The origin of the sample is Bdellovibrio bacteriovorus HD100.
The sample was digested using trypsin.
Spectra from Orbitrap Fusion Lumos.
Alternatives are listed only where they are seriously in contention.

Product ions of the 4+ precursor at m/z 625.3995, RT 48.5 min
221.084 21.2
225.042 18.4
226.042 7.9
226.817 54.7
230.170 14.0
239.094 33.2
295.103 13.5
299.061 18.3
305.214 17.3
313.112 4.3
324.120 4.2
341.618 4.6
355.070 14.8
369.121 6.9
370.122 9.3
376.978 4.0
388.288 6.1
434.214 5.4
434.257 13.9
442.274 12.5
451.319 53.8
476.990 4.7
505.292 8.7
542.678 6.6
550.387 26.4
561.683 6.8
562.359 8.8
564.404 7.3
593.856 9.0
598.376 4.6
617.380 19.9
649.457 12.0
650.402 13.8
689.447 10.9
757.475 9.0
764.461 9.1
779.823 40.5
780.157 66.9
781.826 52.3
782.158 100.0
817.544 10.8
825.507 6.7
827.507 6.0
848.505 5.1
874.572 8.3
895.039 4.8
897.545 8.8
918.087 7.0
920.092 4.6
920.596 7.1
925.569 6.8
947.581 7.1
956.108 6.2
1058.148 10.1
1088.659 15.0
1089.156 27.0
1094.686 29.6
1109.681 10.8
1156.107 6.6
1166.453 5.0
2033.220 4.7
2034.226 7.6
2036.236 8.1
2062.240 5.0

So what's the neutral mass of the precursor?
2497.569 Da, found by subtracting 1.00728 from the m/z and multiplying the difference by 4.

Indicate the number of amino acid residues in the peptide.
Peptide length = 13 residues.

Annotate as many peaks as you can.
whole tag	305.214
b1	434.257
y1	451.319
b2	505.292
y2	550.387
b10^3	617.380
y3	649.457
b11^3	650.402
y5	817.544
y6	874.572
b10^2	925.569

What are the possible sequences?
1) [TMTpro]-EAPK[TMTpro]K[TMTpro]SAGPAVVK[TMTpro] (confidence 99%)